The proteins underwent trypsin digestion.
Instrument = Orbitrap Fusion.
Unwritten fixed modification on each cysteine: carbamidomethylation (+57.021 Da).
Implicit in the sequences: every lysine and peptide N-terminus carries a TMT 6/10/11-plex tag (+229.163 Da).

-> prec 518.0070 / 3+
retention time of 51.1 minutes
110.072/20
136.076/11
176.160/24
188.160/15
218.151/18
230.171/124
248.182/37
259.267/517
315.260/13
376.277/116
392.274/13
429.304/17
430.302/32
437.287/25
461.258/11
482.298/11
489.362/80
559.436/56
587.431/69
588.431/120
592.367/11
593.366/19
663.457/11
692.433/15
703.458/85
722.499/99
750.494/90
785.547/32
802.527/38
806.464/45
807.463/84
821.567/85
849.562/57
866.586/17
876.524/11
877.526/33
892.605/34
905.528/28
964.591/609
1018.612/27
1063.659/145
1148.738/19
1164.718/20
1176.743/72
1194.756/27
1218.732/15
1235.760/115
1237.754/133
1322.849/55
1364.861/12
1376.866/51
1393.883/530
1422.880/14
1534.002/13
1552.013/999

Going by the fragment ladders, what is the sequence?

The precursor sits at m/z 518.0070 with charge 3+, so the neutral mass is 1550.999 Da.

y ions: C-terminus first, starting mass water plus a proton (19.018):
y1 376.277: +357.259 = K(+229.16)
y2 489.362: +113.085 = L/I
y3 588.431: +99.069 = V
y4 703.458: +115.027 = D
y5 802.527: +99.069 = V
Between the last y ion and the whole peptide (MH+): 749.48 = a gap that could be K(+229.16) + Y, after taking off the terminal +229.16

b ladder as read from the N-terminus, with a proton (1.007) as the base:
b1 587.431: +586.424 = K(+229.16) with the terminal +229.16
b2 750.494: +163.063 = Y
b3 849.562: +99.068 = V
b4 964.591: +115.029 = D
b5 1063.659: +99.068 = V
b6 1176.743: +113.084 = L/I
Difference between MH+ less water and the last b ion: 357.25 = K(+229.16)

Matched to KYVDVIK, 1551.000 Da calc. Telling L from I takes more than these masses.

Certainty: 99%
Labelled peaks:
136.076 → imm(Y)
230.171 → cleaved tag
376.277 → y1
489.362 → y2
559.436 → a1
587.431 → b1
588.431 → y3
703.458 → y4
722.499 → a2
750.494 → b2
802.527 → y5
821.567 → a3
849.562 → b3
964.591 → b4
1063.659 → b5
1176.743 → b6
1552.013 → precursor